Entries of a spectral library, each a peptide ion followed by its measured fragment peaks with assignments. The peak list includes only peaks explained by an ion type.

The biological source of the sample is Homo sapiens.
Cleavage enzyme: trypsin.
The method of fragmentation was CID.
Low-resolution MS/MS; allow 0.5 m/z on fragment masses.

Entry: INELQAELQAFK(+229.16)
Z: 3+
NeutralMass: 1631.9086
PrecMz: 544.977
peak_mz: [361.8, 376.4, 377.5, 418.4, 456.4, 482.9, 518.4, 520.5, 523.4, 524.4, 539.0, 594.4, 595.4, 598.3, 599.3, 629.6, 669.3, 798.4, 799.5, 911.6]
int: [13, 60, 12, 37, 19, 33, 47, 23, 100, 25, 18, 44, 13, 39, 15, 52, 16, 29, 15, 11]
label: ["y4^2+", "y1", "y1 iso1", "y5^2+", "b8^2+", "y6^2+", "y7^2+", "b9^2+", "y2", "y2 iso1", "precursor-H2O^3+", "y3", "y3 iso1", "b5", "b5 iso1", "b11^2+", "b6", "b7", "b7 iso1", "b8"]
Est. probability: 99%

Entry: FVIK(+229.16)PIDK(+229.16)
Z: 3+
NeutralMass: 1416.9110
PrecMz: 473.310
peak_mz: [219.3, 247.2, 351.4, 359.3, 376.4, 407.8, 464.8, 491.3, 492.3, 530.0, 586.6, 604.5, 700.4, 701.5, 702.4, 717.5, 718.5]
int: [16, 17, 77, 94, 5, 9, 100, 14, 4, 22, 27, 6, 4, 91, 35, 25, 12]
label: ["a2", "b2", "y4^2+", "b4^2+", "y1", "b5^2+", "b6^2+", "y2", "y2 iso1", "y5^2+", "y6^2+", "y3", "b4-NH3", "y4", "y4 iso1", "b4", "b4 iso1"]
Est. probability: 99%

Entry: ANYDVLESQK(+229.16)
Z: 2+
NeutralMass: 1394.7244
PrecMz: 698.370
peak_mz: [376.3, 377.3, 504.3, 546.3, 563.2, 591.4, 592.3, 605.9, 659.3, 676.3, 677.4, 689.5, 720.4, 721.4, 788.3, 805.4, 806.4, 833.5, 834.5, 892.4, 932.6, 1002.5, 1003.5, 1020.5, 1021.5, 1047.6]
int: [88, 14, 43, 14, 34, 83, 18, 20, 26, 30, 16, 55, 74, 15, 25, 52, 12, 100, 30, 20, 14, 12, 13, 73, 19, 20]
label: ["y1", "y1 iso1", "y2", "b5-NH3", "b5", "y3", "y3 iso1", "y8^2+", "b6-NH3", "b6", "b6 iso1", "precursor-H2O^2+", "y4", "y4 iso1", "b7-NH3", "b7", "b7 iso1", "y5", "y5 iso1", "b8", "y6", "b9-H2O", "b9-NH3", "b9", "b9 iso1", "y7"]
Est. probability: 99%

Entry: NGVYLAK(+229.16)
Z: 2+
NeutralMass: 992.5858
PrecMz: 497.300
peak_mz: [271.2, 376.4, 377.3, 434.3, 447.4, 488.3, 530.3, 547.3, 560.4, 601.3, 618.4, 619.3, 723.5, 724.4]
int: [46, 98, 16, 16, 44, 27, 15, 22, 27, 21, 44, 22, 100, 33]
label: ["b3", "y1", "y1 iso1", "b4", "y2", "precursor-H2O^2+", "b5-NH3", "b5", "y3", "b6-NH3", "b6", "b6 iso1", "y4", "y4 iso1"]
Est. probability: 95%

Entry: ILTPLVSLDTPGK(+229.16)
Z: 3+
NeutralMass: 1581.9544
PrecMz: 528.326
peak_mz: [227.3, 265.7, 316.3, 328.3, 376.4, 421.3, 430.3, 433.4, 464.8, 473.9, 518.5, 619.6, 628.5, 637.4, 638.4, 679.0, 724.5, 725.6, 1035.6, 1036.7, 1053.7, 1054.6]
int: [8, 75, 12, 9, 19, 8, 31, 18, 25, 100, 34, 18, 14, 52, 21, 23, 25, 10, 10, 7, 29, 11]
label: ["b2", "y3^2+", "y4^2+", "b3", "y1", "y6-H2O^2+", "y6^2+", "y2", "y7-H2O^2+", "y7^2+", "b10-H2O^2+", "y10-H2O^2+", "y10^2+", "b6", "b6 iso1", "y11^2+", "b7", "b7 iso1", "b10-H2O", "b10-H2O iso1", "b10", "b10 iso1"]
Est. probability: 99%